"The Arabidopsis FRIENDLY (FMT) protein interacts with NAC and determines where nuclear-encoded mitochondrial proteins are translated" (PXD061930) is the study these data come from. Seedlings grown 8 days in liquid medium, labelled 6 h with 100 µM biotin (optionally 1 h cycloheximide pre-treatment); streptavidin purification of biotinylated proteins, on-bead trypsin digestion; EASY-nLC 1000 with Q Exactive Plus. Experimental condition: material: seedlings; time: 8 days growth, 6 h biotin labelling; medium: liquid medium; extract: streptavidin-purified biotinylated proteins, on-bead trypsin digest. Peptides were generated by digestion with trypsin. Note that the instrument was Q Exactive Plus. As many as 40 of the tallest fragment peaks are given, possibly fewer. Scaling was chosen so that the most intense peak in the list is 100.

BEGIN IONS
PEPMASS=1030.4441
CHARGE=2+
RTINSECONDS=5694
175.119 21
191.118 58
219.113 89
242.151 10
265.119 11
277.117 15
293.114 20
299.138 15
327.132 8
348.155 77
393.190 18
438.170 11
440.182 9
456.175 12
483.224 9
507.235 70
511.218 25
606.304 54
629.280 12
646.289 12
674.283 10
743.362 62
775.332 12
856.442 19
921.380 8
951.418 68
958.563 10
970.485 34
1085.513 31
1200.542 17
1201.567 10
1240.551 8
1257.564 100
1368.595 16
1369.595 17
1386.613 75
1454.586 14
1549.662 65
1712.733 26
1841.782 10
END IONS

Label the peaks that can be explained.
175.119 = y1, 191.118 = a2, 219.113 = b2, 265.119 = internal-EY-CO, 277.117 = internal-FE, 293.114 = internal-EY, 299.138 = internal-YY-CO, 327.132 = internal-YY, 348.155 = b3, 393.190 = y3, 440.182 = internal-FEY, 456.175 = internal-EYY, 483.224 = a4, 507.235 = y4, 511.218 = b4, 606.304 = y5, 629.280 = y11²⁺, 646.289 = a5, 674.283 = b5, 743.362 = y6, 775.332 = y13²⁺, 856.442 = y7, 921.380 = y15²⁺, 970.485 = y8, 1085.513 = y9, 1200.542 = y10, 1240.551 = y11-NH3, 1257.564 = y11, 1368.595 = y12-H2O, 1369.595 = y12-NH3, 1386.613 = y12, 1454.586 = b12, 1549.662 = y13, 1712.733 = y14, 1841.782 = y15

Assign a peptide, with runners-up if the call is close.
AFEYYEGDDNLHVNSMR (prob. 0.99)

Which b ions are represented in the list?
b2, b3, b4, b5 and b12.

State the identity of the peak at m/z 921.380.
m/z 921.380 represents y15²⁺, namely the last 15 residues (EYYEGDDNLHVNSMR), charge 2+.

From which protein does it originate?
TBC1 domain family member 15 (At5g52580, F4KG91), residues 466 to 482 (other genes whose proteins hold it: 3).